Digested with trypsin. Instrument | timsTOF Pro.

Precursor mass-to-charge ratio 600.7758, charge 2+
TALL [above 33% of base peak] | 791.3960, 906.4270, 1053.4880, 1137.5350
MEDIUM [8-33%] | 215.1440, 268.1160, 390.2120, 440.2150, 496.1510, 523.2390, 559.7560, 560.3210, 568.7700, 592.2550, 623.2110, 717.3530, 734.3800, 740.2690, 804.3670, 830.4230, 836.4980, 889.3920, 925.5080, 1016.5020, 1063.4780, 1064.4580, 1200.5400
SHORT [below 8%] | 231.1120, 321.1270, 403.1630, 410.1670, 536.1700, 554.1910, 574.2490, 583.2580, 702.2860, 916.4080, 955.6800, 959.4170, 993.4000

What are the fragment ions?
b2-64 (231.1120); y3 (390.2120); b5 (554.1910); y5 (560.3210); parent-64^2 (568.7700); parent-17^2 (592.2550); b6-18 (623.2110); y7-17 (717.3530); y7 (734.3800); y8 (791.3960); y9-17 (889.3920); y9 (906.4270); y10 (1053.4880)

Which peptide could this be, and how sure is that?
M(ox)FDGSSVAGWK
Conf.: almost certain, 99%
Competing matches: n/a

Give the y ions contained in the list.
y3, y5, y7, y8, y9 and y10.

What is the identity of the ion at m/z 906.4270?
m/z 906.4270 is y9: the last 9 residues (DGSSVAGWK), charge 1+.

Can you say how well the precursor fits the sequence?
The theoretical m/z is 600.7713, which gives an error of +7.4 ppm.

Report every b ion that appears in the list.
b5.